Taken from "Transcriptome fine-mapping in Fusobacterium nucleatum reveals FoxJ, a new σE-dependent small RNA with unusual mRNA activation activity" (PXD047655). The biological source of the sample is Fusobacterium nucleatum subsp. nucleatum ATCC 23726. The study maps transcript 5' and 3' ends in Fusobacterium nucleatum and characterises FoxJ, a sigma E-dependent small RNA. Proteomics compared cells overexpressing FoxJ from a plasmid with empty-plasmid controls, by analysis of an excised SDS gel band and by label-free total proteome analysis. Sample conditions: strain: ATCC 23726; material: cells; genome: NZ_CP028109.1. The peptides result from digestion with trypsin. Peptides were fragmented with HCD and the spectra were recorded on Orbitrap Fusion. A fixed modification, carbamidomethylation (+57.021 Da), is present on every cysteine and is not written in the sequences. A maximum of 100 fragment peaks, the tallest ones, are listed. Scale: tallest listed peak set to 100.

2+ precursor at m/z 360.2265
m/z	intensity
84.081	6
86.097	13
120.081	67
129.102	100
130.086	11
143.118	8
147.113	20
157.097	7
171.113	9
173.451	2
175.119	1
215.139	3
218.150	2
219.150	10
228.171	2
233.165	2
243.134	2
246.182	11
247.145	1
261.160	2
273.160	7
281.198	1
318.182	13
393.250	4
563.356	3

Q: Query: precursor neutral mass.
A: Using (m/z − 1.00728) × 2, the mass is 718.438 Da.

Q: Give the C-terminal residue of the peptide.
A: K = lysine.

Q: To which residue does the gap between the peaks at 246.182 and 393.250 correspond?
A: The interval measures 147.068 and matches phenylalanine (F), residue mass 147.068.

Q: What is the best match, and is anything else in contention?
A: GVGLFVK, probable

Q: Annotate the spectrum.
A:
147.11  y1
246.18  y2
393.25  y3
563.36  y5
157.10  b2
130.09  y1-NH3
228.17  y2-H2O
129.10  a2
143.12  internal GL-CO
171.11  internal GL
219.15  internal FV-CO
233.17  internal LF-CO
247.15  internal FV
261.16  internal LF
318.18  internal GLF
84.08  immonium K-NH3
86.10  immonium L/I
120.08  immonium F